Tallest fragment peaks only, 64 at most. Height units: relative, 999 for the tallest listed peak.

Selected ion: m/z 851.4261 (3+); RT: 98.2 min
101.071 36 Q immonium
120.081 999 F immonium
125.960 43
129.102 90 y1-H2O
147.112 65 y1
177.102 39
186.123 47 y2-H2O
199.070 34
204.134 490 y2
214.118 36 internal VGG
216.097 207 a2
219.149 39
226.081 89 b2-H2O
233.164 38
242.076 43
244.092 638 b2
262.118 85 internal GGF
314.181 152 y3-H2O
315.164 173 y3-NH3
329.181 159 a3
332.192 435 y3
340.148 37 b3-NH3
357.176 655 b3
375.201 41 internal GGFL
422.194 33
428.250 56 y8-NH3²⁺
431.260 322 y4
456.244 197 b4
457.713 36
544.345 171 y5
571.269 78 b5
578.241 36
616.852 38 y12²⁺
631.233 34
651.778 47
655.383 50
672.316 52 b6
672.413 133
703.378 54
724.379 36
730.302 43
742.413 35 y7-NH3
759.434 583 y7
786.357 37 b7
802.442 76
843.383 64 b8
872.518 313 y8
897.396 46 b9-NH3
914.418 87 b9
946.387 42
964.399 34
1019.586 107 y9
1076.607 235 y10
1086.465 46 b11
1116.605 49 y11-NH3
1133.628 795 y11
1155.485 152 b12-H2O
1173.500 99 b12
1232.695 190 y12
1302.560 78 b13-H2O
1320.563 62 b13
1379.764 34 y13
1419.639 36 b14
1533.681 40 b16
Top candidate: NEIVDTNGAGDSFVGGFLSQLVQGK [99%]
Chemical formula: C111H174N30O39 | Monoisotopic mass: 2551.2554 Da | Share of listed intensity explained: 90% | Bond coverage: 21 of 24 | Protein: Adenosine kinase (AXG93_48s1130, A0A176VX86) | Protein positions: 294-318 | Protein's organism: Marchantia polymorpha | Observed mass: 2551.256 Da | Residues whose order the peaks leave open: N1-E2, G10-D11, S19-Q20

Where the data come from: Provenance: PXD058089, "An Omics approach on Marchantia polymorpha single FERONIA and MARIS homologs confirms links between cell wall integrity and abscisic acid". The sample analysed here came from Marchantia polymorpha. Experimental condition: run type: fraction series; material: thallus with rhizoids; pooled conditions: Tak-1, Tak-2, Mpfer-1, Mpmri-1; extract: strong cation exchange fractionation; fraction: SCX fraction 7. Digestion of the proteins employed trypsin. Precursors were fragmented using HCD; instrument: Q Exactive Plus.